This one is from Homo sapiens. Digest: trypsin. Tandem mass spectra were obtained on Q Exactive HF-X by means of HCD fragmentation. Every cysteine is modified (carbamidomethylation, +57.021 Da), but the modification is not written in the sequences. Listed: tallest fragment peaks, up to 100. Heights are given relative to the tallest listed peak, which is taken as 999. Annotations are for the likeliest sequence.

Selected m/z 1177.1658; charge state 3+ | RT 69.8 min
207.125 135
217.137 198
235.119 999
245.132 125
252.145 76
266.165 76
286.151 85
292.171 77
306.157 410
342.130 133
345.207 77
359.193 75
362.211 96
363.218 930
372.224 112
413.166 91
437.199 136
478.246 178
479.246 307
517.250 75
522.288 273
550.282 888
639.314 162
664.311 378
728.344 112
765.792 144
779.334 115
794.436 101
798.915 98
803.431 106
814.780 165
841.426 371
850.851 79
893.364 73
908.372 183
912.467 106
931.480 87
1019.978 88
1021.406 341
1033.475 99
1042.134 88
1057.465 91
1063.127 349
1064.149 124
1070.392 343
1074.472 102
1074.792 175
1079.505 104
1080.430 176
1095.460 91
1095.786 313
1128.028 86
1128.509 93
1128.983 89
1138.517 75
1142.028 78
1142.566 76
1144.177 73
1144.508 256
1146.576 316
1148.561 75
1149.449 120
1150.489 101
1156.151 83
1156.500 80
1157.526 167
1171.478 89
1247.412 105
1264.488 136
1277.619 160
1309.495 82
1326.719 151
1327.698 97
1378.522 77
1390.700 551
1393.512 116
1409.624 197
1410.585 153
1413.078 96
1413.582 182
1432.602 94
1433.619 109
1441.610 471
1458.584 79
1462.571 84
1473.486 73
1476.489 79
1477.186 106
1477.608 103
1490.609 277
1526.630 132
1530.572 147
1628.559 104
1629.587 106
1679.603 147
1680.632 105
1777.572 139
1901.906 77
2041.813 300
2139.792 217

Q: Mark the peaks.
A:
mz,ion
266.165,y2
363.218,y3
478.246,y4
664.311,y6
779.334,y7
908.372,y8
1080.430,y10
1247.412,y11
1628.559,y14
814.780,y14++
2139.792,y19
1070.392,y19++
1413.582,y25++
1490.609,y27++
1095.786,y30+++
245.132,b2
479.246,b4
550.282,b5
803.431,b8
931.480,b9
1277.619,b12
639.314,b12++
1390.700,b13
1901.906,b18
1019.978,b19++
1142.028,b21++
1526.630,b28++
345.207,y3-H2O
1149.449,y11-H3PO4
1264.488,y12-H3PO4
1393.512,y13-H3PO4
1473.486,y13-H2O
1530.572,y14-H3PO4
765.792,y14-H3PO4++
850.851,y16-H3PO4++
2041.813,y19-H3PO4
1021.406,y19-H3PO4++
1441.610,y27-H3PO4++
1477.608,b28-H3PO4++
217.137,a2
522.288,a5
1144.508,precursor-H3PO4+++
1171.478,precursor-NH3+++
207.125,int(PH-CO)
235.119,int(PH)
306.157,int(PHA)
342.130,int(PED)
413.166,int(PEDA)

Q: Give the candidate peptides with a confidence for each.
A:
* MLPHAPGVQM(+15.99)QAIPEDAVHEDS(+79.97)GDEDGEDPDK(+4.03)	0.99